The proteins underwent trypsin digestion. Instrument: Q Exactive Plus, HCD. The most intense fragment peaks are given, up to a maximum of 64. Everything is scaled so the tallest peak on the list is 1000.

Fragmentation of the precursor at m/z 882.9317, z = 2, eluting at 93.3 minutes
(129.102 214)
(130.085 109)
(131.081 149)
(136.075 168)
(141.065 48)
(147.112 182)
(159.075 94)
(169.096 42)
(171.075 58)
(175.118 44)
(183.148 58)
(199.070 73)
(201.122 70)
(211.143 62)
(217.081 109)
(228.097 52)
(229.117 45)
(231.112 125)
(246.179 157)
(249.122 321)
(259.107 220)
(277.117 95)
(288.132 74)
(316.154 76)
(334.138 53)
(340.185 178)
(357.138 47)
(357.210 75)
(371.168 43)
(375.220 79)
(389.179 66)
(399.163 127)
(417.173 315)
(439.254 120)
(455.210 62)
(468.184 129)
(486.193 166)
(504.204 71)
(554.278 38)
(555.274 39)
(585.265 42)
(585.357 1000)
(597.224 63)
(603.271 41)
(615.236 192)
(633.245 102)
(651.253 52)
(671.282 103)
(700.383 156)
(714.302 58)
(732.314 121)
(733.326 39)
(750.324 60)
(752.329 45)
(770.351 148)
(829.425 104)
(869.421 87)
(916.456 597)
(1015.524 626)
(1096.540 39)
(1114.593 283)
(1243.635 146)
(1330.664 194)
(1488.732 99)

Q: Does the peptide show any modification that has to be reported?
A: Yes, it bears deamidation on Q10.

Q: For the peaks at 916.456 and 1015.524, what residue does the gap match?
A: They sit 99.068 apart, and that matches valine (V) (residue mass 99.068).

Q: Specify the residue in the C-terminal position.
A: Lysine, symbol K.

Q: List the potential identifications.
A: EFGTSEVVSQ[Deamidated]DPLEVK, 0.99

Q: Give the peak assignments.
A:
- 585.36: y(5)
- 1015.52: y(9)
- 916.46: y(8)
- 249.12: a(2)
- 417.17: b(4)-H2O
- 1114.59: y(10)
- 259.11: b(2)-H2O
- 129.10: y(1)-H2O
- 1330.66: y(12)
- 147.11: y(1)
- 340.19: int(PLE)
- 246.18: y(2)
- 700.38: y(6)
- 131.08: int(GT-CO)
- 1243.64: y(11)
- 732.31: b(7)-H2O
- 439.25: int(PLEV)
- 130.09: y(1)-NH3
- 217.08: int(SE)
- 829.43: y(7)
- 633.25: b(6)-H2O
- 1488.73: y(14)
- 277.12: b(2)
- 159.08: int(GT)
- 375.22: y(3)
- 357.21: y(3)-H2O
- 199.07: int(SE-H2O)
- 504.20: b(5)-H2O
- 201.12: int(EV-CO)
- 455.21: int(Q[Deamidated]DPL)
- 211.14: int(PL)
- 750.32: b(7)
- 183.15: int(PL-CO)
- 334.14: b(3)
- 651.25: b(6)
- 141.07: int(GT-H2O)
- 229.12: int(EV)